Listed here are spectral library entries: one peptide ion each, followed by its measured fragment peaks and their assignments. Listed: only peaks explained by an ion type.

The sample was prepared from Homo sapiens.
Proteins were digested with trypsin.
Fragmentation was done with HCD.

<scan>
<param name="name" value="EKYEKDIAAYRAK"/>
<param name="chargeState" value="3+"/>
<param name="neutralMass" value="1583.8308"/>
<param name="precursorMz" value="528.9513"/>
<mz_array>102.056 112.087 129.103 130.087 136.076 147.113 200.140 201.124 240.135 340.199 388.186 518.304 522.948 537.316 608.353 664.355 679.390 775.364 792.475</mz_array>
<intensity_array>9.2 3.2 100.0 5.1 9.7 6.4 3.2 5.9 14.6 4.3 6.5 3.8 22.2 9.1 20.6 13.8 20.4 4.1 3.2</intensity_array>
<ann>"a1" "R-NH3 immonium" "y1-H2O" "y1-NH3" "Y immonium" "y1" "y2-H2O" "y2-NH3" "b2-H2O" "y6 2+" "b6-H2O 2+" "y9 2+" "parent-H2O 3+" "y4" "y5" "y11 2+" "y6" "b6-H2O" "y7"</ann>
</scan>
Confidence in the match: 99%

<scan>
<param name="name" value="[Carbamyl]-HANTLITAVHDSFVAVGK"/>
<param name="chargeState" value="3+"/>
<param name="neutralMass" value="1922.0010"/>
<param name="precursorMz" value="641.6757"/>
<mz_array>147.113 153.077 181.072 204.134 252.108 303.201 349.125 374.241 480.250 635.995 636.329 672.366 676.344 707.407 822.437 836.455 959.494 1058.561 1230.646</mz_array>
<intensity_array>36.0 40.2 50.0 100.0 23.0 27.2 34.6 24.6 73.4 26.8 36.2 35.6 22.6 30.3 65.2 20.5 83.1 27.1 32.2</intensity_array>
<ann>"y1" "a1" "b1" "y2" "b2" "y3" "b3-NH3" "y4" "y9 2+" "parent-NH3 3+" "parent-NH3 3+ M+1" "y13 2+" "b6-NH3" "y7" "y8" "y16 2+" "y9" "y10" "y12"</ann>
</scan>
Confidence in the match: 99%